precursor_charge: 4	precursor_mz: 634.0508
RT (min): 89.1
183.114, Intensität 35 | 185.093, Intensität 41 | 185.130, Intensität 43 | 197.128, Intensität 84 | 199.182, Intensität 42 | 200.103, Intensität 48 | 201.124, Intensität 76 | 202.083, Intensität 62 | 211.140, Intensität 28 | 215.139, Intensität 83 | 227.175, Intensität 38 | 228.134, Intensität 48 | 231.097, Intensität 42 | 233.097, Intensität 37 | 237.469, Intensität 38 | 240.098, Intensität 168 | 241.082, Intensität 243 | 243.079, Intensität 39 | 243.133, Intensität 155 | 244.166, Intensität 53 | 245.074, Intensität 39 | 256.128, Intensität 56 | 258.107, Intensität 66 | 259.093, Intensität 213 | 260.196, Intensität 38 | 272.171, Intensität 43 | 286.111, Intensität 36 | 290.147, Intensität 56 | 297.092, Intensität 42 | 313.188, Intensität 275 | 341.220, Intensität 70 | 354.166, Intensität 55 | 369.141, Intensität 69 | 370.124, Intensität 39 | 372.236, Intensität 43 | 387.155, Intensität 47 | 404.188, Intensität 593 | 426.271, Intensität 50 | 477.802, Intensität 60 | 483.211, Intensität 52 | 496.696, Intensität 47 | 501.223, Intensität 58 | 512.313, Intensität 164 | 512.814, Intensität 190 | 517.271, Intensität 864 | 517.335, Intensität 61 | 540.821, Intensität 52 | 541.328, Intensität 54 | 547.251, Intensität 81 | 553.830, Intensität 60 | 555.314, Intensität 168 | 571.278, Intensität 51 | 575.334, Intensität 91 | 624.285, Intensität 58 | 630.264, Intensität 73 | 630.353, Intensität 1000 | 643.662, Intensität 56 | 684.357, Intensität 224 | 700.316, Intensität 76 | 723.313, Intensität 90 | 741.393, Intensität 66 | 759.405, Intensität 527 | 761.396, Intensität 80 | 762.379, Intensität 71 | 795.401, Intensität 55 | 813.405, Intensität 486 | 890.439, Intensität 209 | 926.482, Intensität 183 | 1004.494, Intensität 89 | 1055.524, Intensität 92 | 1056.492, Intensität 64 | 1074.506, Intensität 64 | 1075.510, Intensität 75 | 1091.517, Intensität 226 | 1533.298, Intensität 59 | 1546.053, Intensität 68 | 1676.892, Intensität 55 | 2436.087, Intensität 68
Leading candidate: IAQLEEELEEEQSNMELLNDR picked at isotope +1 (0.85)
Modifications: none
Calculated mass: 2531.1697 Da
Explained intensity: 69%
From protein: Myosin-10 (MYH10, P35580)
Order taken from the database: I1-A2, E10-Q12, D20-R21
Peak annotations: 290.147 = y2; 404.188 = y3; 517.271 = y4; 630.353 = y5; 759.405 = y6; 890.439 = y7; 1004.494 = y8; 1091.517 = y9; 185.130 = b2; 313.188 = b3; 426.271 = b4; 555.314 = b5; 684.357 = b6; 813.405 = b7; 926.482 = b8; 1055.524 = b9; 741.393 = y6-H2O; 199.182 = internal LL-CO; 200.103 = internal AQ; 202.083 = internal SN; 215.139 = internal LE-CO; 227.175 = internal LL; 228.134 = internal LN; 231.097 = internal EE-CO; 240.098 = internal EQ-H2O; 241.082 = internal EE-H2O; 243.133 = internal LE; 258.107 = internal EQ; 259.093 = internal EE; 341.220 = internal LLN; 501.223 = internal LEEE

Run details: In terms of species, the sample is from Homo sapiens. Sample conditions: material: colorectal cancer cell line; extract: HAMMOC phosphopeptide enrichment (TiO2); strain: SW480. Digested with trypsin. The fragmentation method was HCD.